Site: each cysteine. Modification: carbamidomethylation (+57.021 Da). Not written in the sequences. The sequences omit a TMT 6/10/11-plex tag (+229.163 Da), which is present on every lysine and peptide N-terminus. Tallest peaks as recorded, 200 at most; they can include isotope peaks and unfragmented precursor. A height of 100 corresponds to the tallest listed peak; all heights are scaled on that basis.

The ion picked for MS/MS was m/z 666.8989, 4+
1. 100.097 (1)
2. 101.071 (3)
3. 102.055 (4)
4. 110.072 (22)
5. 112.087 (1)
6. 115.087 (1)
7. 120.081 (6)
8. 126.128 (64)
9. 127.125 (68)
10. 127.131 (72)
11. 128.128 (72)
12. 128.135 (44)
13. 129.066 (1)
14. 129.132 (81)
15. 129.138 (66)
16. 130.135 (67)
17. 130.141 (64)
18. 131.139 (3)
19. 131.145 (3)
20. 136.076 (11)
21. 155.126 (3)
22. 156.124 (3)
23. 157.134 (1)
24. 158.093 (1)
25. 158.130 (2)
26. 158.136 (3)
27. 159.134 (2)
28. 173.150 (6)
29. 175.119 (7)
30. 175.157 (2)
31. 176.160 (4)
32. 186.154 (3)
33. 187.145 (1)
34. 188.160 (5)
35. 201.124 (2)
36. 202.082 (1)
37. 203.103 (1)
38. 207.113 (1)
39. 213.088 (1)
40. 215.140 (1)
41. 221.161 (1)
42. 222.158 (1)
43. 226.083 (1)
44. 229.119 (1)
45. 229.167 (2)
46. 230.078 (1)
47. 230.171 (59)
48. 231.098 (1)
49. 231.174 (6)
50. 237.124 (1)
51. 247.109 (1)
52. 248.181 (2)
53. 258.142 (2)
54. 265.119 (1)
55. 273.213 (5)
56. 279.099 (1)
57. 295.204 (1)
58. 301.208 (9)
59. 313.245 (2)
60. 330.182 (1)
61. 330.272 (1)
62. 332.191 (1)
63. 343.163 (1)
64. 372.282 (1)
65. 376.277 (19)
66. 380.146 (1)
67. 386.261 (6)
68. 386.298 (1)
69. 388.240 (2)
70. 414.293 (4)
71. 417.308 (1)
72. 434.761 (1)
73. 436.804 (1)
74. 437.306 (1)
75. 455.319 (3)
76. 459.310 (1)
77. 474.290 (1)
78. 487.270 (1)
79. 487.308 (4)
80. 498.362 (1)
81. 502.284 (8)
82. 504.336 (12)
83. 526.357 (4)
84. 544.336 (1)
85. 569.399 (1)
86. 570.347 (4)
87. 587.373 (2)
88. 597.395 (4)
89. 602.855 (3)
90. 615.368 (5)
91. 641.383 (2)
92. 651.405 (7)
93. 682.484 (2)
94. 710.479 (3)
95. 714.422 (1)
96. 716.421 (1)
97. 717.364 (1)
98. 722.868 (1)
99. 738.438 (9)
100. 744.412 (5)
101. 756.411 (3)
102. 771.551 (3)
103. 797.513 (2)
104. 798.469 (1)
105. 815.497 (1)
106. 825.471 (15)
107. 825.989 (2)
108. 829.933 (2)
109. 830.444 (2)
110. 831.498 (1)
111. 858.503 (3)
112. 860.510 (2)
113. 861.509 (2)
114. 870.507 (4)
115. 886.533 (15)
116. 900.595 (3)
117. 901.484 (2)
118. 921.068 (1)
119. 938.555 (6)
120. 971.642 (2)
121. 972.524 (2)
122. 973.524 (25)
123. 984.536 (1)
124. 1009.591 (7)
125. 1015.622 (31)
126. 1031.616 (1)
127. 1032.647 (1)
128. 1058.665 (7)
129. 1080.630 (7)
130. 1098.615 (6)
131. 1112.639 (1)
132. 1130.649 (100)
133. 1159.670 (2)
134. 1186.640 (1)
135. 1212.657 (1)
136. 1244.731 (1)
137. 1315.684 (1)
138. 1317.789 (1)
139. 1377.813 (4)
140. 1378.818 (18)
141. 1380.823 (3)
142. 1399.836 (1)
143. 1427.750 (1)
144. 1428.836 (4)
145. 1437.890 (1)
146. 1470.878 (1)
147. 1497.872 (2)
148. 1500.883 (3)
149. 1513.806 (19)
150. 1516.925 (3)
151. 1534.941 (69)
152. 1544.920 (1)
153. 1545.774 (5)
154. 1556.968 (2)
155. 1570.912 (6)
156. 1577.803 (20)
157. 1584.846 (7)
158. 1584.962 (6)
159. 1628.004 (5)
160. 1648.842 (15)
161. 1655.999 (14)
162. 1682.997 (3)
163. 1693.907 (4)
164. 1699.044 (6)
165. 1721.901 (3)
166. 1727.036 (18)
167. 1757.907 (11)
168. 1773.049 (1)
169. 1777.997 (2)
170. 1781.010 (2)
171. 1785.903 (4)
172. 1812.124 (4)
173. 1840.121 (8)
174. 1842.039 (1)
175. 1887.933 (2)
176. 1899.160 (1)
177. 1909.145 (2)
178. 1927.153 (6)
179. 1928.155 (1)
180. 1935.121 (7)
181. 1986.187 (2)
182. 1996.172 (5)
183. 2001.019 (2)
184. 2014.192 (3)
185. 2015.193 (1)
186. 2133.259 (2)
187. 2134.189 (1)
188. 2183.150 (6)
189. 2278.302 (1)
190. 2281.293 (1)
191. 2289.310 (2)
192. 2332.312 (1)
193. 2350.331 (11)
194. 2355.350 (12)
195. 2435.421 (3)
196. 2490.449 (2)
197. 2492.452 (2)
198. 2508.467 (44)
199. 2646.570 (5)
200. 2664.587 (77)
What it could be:
#1 ALKEDDPKAALSSFQK	0.99
PTMs: only the fixed ones | Calculated monoisotopic mass: 2663.5669 Da | Error: -0.2 ppm | Bond coverage: 15 of 15 | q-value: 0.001 | Protein: COP9 signalosome complex subunit 2 (COPS2, P61201) | Organism: Homo sapiens | Observed mass: 2663.566 Da | Stretches of unproven order: none
Fragment assignments: y1 (376.277); y2 (504.336); y3 (651.405); y4 (738.438); y5 (825.471); y6 (938.555); y7 (1009.591); y8 (1080.630); y9 (1437.890); y10 (1534.941); b1 (301.208); b2 (414.293); b3 (771.551); b4 (900.595); b5 (1015.622); b6 (1130.649); b8 (1584.962); b9 (1655.999); b10 (1727.036); b11 (1840.121); b12 (1927.153); b13 (2014.192); b15 (2289.310); y2-NH3 (487.308); y10-H2O (1516.925); b6-H2O (1112.639); b12-H2O (1909.145); b13-H2O (1996.172); a1 (273.213); a2 (386.298); a8 (1556.968); a9 (1628.004); a10 (1699.044); a11 (1812.124); a12 (1899.160); a13 (1986.187); precursor (2664.587); internal-PKA (526.357); internal-DPK (570.347); internal-PKAA (597.395); internal-DPKA (641.383); internal-PKAAL (710.479); internal-KEDD (717.364); internal-PKAALS (797.513); imm. Q (101.071); imm. E (102.055); imm. F (120.081); tag ion (230.171); reporter ion (126.128); reporter ion (127.125); reporter ion (127.131); reporter ion (128.128); reporter ion (128.135); reporter ion (129.132); reporter ion (129.138); reporter ion (130.135); reporter ion (130.141); reporter ion (131.139); reporter ion (131.145); tag ion+i (231.174); b12+i (1928.155); b13+i (2015.193)

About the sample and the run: Sample species: Homo sapiens. Conditions of this sample: strain: iPSC line with NKX2-1 GFP and SFTPC tdTomato reporters; material: iPSC-derived alveolar epithelial type 2 cells; genotype: doxycycline-inducible KRAS G12D in AAVS1; extract: whole proteome; tmt mix: doxycycline vs vehicle. Proteolysis: trypsin. MS used: Q Exactive HF-X. Processing: isotope clusters collapsed and converted to charge 1; other peaks left as measured.